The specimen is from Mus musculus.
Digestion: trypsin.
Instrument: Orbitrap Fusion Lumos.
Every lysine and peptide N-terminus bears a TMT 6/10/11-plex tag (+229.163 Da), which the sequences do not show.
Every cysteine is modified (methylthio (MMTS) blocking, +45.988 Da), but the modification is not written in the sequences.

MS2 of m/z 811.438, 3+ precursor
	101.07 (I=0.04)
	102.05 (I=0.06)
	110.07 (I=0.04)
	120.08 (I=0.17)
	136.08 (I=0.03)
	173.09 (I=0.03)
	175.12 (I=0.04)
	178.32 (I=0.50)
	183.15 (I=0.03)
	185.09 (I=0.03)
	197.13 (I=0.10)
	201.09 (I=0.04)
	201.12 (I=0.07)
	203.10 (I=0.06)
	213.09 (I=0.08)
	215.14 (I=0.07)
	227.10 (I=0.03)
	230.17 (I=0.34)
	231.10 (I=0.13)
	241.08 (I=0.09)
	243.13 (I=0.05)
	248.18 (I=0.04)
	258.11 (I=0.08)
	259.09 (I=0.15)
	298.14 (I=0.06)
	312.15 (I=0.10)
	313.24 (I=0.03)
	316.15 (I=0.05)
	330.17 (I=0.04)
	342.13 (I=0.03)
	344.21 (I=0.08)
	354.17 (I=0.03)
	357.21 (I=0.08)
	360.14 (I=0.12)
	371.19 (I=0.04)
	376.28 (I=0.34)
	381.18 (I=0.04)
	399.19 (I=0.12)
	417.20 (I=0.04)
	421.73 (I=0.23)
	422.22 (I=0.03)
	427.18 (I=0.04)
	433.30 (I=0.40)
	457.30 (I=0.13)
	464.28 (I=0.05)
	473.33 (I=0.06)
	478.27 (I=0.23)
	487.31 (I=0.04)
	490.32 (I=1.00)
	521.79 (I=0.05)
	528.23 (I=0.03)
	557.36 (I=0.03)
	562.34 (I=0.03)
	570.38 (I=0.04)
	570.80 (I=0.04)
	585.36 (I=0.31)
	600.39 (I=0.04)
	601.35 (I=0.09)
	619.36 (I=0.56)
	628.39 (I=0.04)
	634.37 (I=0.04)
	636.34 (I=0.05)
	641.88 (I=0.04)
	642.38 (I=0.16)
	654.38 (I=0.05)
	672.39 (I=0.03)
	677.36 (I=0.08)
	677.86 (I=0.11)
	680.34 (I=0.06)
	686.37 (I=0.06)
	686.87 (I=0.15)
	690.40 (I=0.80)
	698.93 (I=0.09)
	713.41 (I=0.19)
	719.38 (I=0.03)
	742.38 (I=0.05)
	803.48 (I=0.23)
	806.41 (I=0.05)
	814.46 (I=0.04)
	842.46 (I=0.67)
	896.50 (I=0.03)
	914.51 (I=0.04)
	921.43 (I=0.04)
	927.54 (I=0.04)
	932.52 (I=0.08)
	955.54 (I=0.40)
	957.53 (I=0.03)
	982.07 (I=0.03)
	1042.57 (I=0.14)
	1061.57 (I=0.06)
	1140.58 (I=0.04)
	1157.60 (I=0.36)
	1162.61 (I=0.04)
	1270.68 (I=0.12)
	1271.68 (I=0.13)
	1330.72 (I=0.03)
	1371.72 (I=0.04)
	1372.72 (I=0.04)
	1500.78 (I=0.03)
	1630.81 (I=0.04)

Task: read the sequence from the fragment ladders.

A precursor at m/z 811.438 with charge 3+ means a neutral mass of 2431.292 Da.

From the C-terminus, the y series, with water plus one proton (19.018) as its origin:
y1 376.28: +357.26 = K(+229.16)
y2 433.30: +57.02 = G
y3 490.32: +57.02 = G
y4 619.36: +129.04 = E
y5 690.40: +71.04 = A
y6 803.48: +113.08 = L/I
y7 932.52: +129.04 = tentatively E
y8 1061.57: +129.05 = E
y9 1162.61: +101.04 = T
Delta mass, final y ion to intact peptide (MH+): 1269.69 = a gap that this step does not resolve

b ladder, starting at 1.007 for a proton, read from the N-terminus:
b1 344.21: +343.20 = N with the terminal +229.16
b2 457.30: +113.09 = L/I
b3 585.36: +128.06 = Q
b4 713.41: +128.05 = Q
b5 842.46: +129.05 = E
b6 955.54: +113.08 = L/I
b7 1042.57: +87.03 = S
b8 1157.60: +115.03 = D
b9 1270.68: +113.08 = L/I
b10 1371.72: +101.04 = T
b11 1500.78: +129.06 = E

Sequence with mass gaps: NLQQELSDLTE[129.04 Da]LAEGGK. Mass does not tell L from I, so L stands for either.

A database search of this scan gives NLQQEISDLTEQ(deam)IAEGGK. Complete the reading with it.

Gap 129.04 -> Q(deam) (129.043)
Total: 2431.285 Da calculated, 2431.292 Da from the precursor.

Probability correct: 99%
Peak identities: y3 = 490.32, y5 = 690.40, b5 = 842.46, y4 = 619.36, y2 = 433.30, b6 = 955.54, b8 = 1157.60, whole tag = 230.17, y1 = 376.28, b3 = 585.36, y6 = 803.48, b4 = 713.41, internal-EQ(deam) = 259.09, b7 = 1042.57, internal-TE = 231.10, b2 = 457.30, b9 M+1 = 1271.68, b9 = 1270.68, internal-TEQ(deam) = 360.14, internal-EIS-H2O = 312.15, internal-LT-H2O = 197.13, internal-EQ(deam)-H2O = 241.08, y4-H2O = 601.35, internal-TE-H2O = 213.09, internal-QE = 258.11, y7 = 932.52, b1 = 344.21, internal-LT = 215.14, internal-IS = 201.12, immonium E = 102.05, y8 = 1061.57, internal-TE-CO = 203.10, internal-ISD-H2O = 298.14, internal-ISD = 316.15, internal-EI = 243.13, internal-AE = 201.09, internal-EIS = 330.17, a6 = 927.54, a5 = 814.46, y9 = 1162.61, y7-H2O = 914.51, y11-H2O = 1372.72, b8-NH3 = 1140.58, immonium Q = 101.07, b10 = 1371.72, internal-SDLT = 417.20, internal-QEI = 371.19, b11 = 1500.78, y5-H2O = 672.39, internal-TEQ(deam)-H2O = 342.13, a3 = 557.36, internal-AE-CO = 173.09